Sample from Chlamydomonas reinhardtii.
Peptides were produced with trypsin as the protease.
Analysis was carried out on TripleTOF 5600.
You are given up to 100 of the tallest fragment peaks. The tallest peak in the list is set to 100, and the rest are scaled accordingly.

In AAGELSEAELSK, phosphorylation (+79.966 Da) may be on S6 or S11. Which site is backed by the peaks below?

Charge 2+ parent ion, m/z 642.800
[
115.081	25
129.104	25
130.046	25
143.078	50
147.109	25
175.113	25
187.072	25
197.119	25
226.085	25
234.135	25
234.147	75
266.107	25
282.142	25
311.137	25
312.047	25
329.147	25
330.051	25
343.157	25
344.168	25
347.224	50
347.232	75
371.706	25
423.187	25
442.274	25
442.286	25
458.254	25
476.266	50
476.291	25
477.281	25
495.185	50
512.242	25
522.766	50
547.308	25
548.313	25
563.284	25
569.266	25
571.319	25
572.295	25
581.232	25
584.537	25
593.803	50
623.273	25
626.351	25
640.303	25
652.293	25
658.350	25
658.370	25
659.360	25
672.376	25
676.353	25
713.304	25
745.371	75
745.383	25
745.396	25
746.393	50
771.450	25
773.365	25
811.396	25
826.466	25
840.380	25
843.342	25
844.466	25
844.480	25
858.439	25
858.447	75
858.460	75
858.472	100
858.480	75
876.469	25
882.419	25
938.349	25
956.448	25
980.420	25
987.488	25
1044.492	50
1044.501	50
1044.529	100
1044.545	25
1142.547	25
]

The modified residue is S6: AAGELS[Phospho]EAELSK. Fits S6, not S11: y2 at 234.147, y3 at 347.232 and y4 at 476.266.

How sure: very high
Marked peaks: 234.147 (y2), 347.232 (y3), 476.266 (y4), 547.308 (y5), 676.353 (y6), 843.342 (y7), 956.448 (y8), 329.147 (b4), 938.349 (b9), 129.104 (y1-18), 458.254 (y4-18), 658.350 (y6-18), 745.371 (y7-98), 858.460 (y8-98), 987.488 (y9-98), 1044.529 (y10-98), 522.766 (y10-98^2), 311.137 (b4-18), 640.303 (b7-98), 840.380 (b9-98), 593.803 (prec-98^2)